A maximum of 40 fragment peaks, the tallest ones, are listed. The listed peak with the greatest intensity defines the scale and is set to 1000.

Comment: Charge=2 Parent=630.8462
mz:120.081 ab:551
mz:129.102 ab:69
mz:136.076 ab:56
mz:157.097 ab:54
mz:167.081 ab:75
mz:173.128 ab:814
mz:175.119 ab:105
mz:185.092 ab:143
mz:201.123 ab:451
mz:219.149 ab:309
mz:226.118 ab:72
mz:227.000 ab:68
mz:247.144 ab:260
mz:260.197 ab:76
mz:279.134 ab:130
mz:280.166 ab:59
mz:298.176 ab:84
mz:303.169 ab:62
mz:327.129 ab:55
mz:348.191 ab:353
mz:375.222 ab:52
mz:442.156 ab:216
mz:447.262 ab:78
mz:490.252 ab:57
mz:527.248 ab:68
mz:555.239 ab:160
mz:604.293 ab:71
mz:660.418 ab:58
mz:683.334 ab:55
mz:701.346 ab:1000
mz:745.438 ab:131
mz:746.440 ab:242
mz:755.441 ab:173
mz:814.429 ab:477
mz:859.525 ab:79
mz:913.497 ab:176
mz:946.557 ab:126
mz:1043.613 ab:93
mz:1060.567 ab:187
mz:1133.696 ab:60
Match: SIFVLPNDDLK
Estimated probability: 99%
Monoisotopic mass: 1259.6762 Da | Precursor error: +1.3 ppm | Bonds covered: 8 of 10 | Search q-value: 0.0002 | Protein's organism: Homo sapiens | Observed mass: 1259.678 Da
Fragment matches:
ion	m/z
y2	260.197
y3	375.222
y4	490.252
y5	604.293
y6	701.346
y7	814.429
y8	913.497
y9	1060.567
b2	201.123
b3	348.191
b4	447.262
y1-H2O	129.102
y6-H2O	683.334
a2	173.128
internal-FV-CO	219.149
internal-FV	247.144
internal-PND	327.129
internal-PNDD	442.156
internal-PNDDL	555.239
F immonium	120.081

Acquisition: Sample origin: Homo sapiens. Peptides were generated by digestion with trypsin. Tandem mass spectra were obtained on Orbitrap Exploris 480 by means of HCD fragmentation.